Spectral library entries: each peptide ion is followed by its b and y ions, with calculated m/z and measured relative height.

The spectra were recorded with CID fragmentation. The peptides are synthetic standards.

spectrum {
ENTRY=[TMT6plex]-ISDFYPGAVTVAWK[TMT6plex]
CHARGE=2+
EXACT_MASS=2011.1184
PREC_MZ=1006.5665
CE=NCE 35
mz, Int., ion
343.254, 6, b1
376.276, 21, y1
430.286, 4, b2
545.313, 59, b3
562.355, 18, y2
579.348, 2, y9^2+
633.392, 28, y3
692.382, 36, b4
732.461, 8, y4
734.414, 2, y11^2+
833.508, 19, y5
835.443, 2, y13^2+
855.445, 73, b5
932.577, 11, y6
952.498, 4, b6
1009.519, 1, b7
1060.635, 7, y8
1080.556, 12, b8
1157.688, 100, y9
1179.625, 12, b9
1280.672, 7, b10
1320.751, 21, y10
1379.741, 7, b11
1450.778, 13, b12
1467.820, 33, y11
1582.847, 4, y12
1636.857, 8, b13
1669.879, 11, y13
}

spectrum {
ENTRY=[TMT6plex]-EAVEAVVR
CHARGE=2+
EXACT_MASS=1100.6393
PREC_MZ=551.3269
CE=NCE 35
mz, Int., ion
175.119, 28, y1
274.187, 4, y2
359.213, 31, b1
373.256, 2, y3
430.250, 18, b2
444.293, 96, y4
529.318, 32, b3
573.336, 9, y5
658.361, 100, b4
672.404, 14, y6
729.398, 69, b5
743.441, 52, y7
828.466, 98, b6
927.535, 51, b7
}

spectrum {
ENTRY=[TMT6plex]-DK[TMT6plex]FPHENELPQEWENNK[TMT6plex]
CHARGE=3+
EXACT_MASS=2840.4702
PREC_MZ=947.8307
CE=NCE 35
mz, Int., ion
345.197, 8, b1
376.276, 5, y1
425.265, 2, b3^2+
460.245, 1, y5^2+
473.792, 2, b4^2+
490.319, 4, y2
542.321, 11, b5^2+
604.362, 10, y3
606.843, 20, b6^2+
637.322, 13, y8^2+
663.864, 22, b7^2+
693.864, 2, y9^2+
702.455, 5, b2
728.385, 90, b8^2+
733.404, 13, y4
758.386, 5, y10^2+
784.927, 100, b9^2+
815.407, 1, y11^2+
833.454, 10, b10^2+
849.523, 11, b3
897.483, 10, b11^2+
919.484, 22, y5
962.004, 9, b12^2+
996.984, 4, y14^2+
1048.526, 10, y6
1055.044, 9, b13^2+
1083.635, 4, b5
1119.565, 11, b14^2+
1176.585, 8, y7
1212.678, 3, b6
1233.608, 7, b16^2+
1249.147, 12, y16^2+
1273.637, 73, y8
1326.721, 3, b7
1386.721, 8, y9
1455.763, 3, b8
1515.764, 2, y10
1568.847, 10, b9
1629.807, 3, y11
}

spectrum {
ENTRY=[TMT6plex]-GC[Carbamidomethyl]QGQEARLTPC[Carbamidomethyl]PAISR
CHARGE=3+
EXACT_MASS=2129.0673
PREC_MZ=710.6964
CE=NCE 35
mz, Int., ion
262.151, 2, y2
287.192, 2, b1
375.235, 1, y3
400.708, 3, y7^2+
446.272, 2, y4
447.222, 5, b2
451.232, 2, y8^2+
543.325, 14, y5
558.775, 27, b8^2+
575.281, 10, b3
585.824, 3, y10^2+
615.317, 8, b9^2+
621.343, 100, y11^2+
632.302, 6, b4
665.840, 30, b10^2+
685.864, 3, y12^2+
703.356, 2, y6
749.893, 6, y13^2+
760.361, 14, b5
778.404, 10, y14^2+
794.382, 27, b12^2+
800.408, 41, y7
842.433, 7, y15^2+
878.427, 34, b14^2+
889.404, 59, b6
901.456, 17, y8
922.449, 8, y16^2+
934.969, 29, b15^2+
960.441, 5, b7
978.485, 39, b16^2+
1014.540, 15, y9
1330.673, 1, b10
}

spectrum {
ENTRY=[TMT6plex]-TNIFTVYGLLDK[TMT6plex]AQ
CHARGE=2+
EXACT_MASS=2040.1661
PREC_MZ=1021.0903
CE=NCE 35
mz, Int., ion
331.218, 1, b1
445.261, 5, b2
487.298, 3, y7^2+
558.345, 9, b3
568.829, 3, y8^2+
575.371, 18, y3
668.887, 2, y10^2+
690.398, 10, y4
705.413, 10, b4
742.422, 4, y11^2+
798.964, 6, y12^2+
803.482, 27, y5
806.461, 19, b5
855.985, 4, y13^2+
905.529, 16, b6
912.537, 39, b12^2+
916.567, 6, y6
948.056, 100, b13^2+
973.588, 21, y7
1068.593, 9, b7
1125.614, 4, b8
1136.651, 21, y8
1235.720, 7, y9
1238.698, 6, b9
1336.767, 8, y10
1351.782, 5, b10
1466.809, 18, b11
1483.836, 9, y11
1710.963, 2, y13
}

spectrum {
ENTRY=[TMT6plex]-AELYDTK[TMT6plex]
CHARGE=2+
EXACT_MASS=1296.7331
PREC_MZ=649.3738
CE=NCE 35
mz, Int., ion
301.207, 9, b1
376.276, 7, y1
430.250, 26, b2
477.323, 100, y2
543.334, 17, b3
592.350, 13, y3
706.397, 10, b4
755.414, 18, y4
821.424, 88, b5
868.498, 17, y5
922.472, 3, b6
997.540, 9, y6
}

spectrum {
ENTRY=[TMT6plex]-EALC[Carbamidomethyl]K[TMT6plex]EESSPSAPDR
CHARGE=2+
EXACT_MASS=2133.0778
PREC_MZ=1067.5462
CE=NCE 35
mz, Int., ion
359.213, 13, b1
387.199, 9, y3
430.250, 14, b2
458.236, 6, y4
543.334, 13, b3
545.268, 3, y5
642.321, 36, y6
659.857, 10, b7^2+
703.365, 14, b4
716.367, 6, y11^2+
729.353, 19, y7
746.890, 13, b9^2+
795.416, 2, b10^2+
796.383, 8, y12^2+
816.385, 63, y8
838.932, 17, b11^2+
852.925, 9, y13^2+
874.451, 24, b12^2+
888.443, 100, y14^2+
922.977, 2, b13^2+
945.427, 36, y9
980.490, 66, b14^2+
1074.470, 6, y10
1189.665, 40, b6
1318.708, 56, b7
1405.740, 17, b8
1431.728, 9, y11
1492.772, 27, b9
1589.825, 2, b10
1591.758, 14, y12
1676.857, 7, b11
1704.842, 7, y13
1747.894, 18, b12
1775.880, 10, y14
1959.973, 65, b14
}

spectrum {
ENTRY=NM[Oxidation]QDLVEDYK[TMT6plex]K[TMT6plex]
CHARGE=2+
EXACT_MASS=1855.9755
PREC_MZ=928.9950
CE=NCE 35
mz, Int., ion
376.276, 29, y1
390.144, 2, b3
505.171, 7, b4
570.837, 4, y5^2+
618.255, 5, b5
620.371, 22, y6^2+
717.324, 3, b6
733.534, 10, y2
734.427, 64, y8^2+
741.361, 51, b10^2+
798.456, 100, y9^2+
846.366, 13, b7
896.597, 78, y3
961.393, 4, b8
1011.624, 61, y4
1124.456, 37, b9
1140.667, 2, y5
1239.735, 4, y6
1352.819, 31, y7
1481.714, 27, b10
1595.905, 1, y9
}

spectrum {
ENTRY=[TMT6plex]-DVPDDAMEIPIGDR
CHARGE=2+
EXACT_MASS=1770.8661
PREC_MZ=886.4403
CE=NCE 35
mz, Int., ion
345.197, 41, b1
347.167, 1, y3
400.219, 1, y7^2+
444.266, 36, b2
541.318, 4, b3
557.304, 28, y5
558.771, 5, y10^2+
656.345, 62, b4
664.811, 2, y12^2+
670.388, 40, y6
714.345, 2, y13^2+
771.372, 91, b5
799.431, 7, y7
842.409, 14, b6
930.471, 5, y8
973.450, 8, b7
1001.508, 100, y9
1102.492, 48, b8
1116.535, 49, y10
1215.576, 40, b9
1231.562, 5, y11
1312.629, 1, b10
1328.615, 86, y12
1425.713, 3, b11
1427.683, 22, y13
1597.762, 18, b13
}

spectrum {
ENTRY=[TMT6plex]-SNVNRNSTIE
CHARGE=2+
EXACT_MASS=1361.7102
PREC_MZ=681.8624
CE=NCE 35
mz, Int., ion
261.145, 4, y2
317.202, 7, b1
362.192, 5, y3
400.732, 12, b5^2+
431.245, 14, b2
449.224, 14, y4
457.754, 12, b6^2+
466.743, 6, y8^2+
501.270, 9, b7^2+
530.314, 23, b3
551.794, 61, b8^2+
563.267, 8, y5
608.336, 100, b9^2+
644.357, 18, b4
719.368, 4, y6
800.458, 6, b5
833.411, 9, y7
914.501, 2, b6
932.480, 7, y8
1001.533, 2, b7
1046.522, 11, y9
1102.580, 8, b8
1215.664, 2, b9
}

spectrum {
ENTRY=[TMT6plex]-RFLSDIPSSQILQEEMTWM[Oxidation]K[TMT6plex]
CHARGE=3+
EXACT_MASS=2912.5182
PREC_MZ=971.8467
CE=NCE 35
mz, Int., ion
376.276, 27, y1
386.271, 3, b1
424.745, 45, b5^2+
481.287, 9, b6^2+
523.311, 27, y2
529.813, 6, b7^2+
573.329, 6, b8^2+
616.845, 3, b9^2+
646.424, 24, b3
664.315, 3, y8^2+
680.875, 82, b10^2+
709.390, 39, y3
720.857, 6, y9^2+
733.456, 6, b4
737.417, 76, b11^2+
777.399, 3, y10^2+
793.959, 76, b12^2+
810.438, 52, y4
841.428, 6, y11^2+
848.483, 88, b5
857.988, 100, b13^2+
884.944, 6, y12^2+
922.509, 61, b14^2+
928.460, 9, y13^2+
941.479, 52, y5
961.567, 30, b6
987.031, 91, b15^2+
1033.529, 18, y15^2+
1052.551, 88, b16^2+
1070.521, 36, y6
1091.042, 3, y16^2+
1103.075, 79, b17^2+
1145.652, 9, b8
1196.114, 39, b18^2+
1199.564, 33, y7
1232.684, 6, b9
1264.634, 9, y19^2+
1269.632, 27, b19^2+
1327.622, 30, y8
1360.742, 15, b10
1440.706, 21, y9
1473.826, 12, b11
1553.791, 6, y10
1586.910, 12, b12
1714.969, 3, b13
}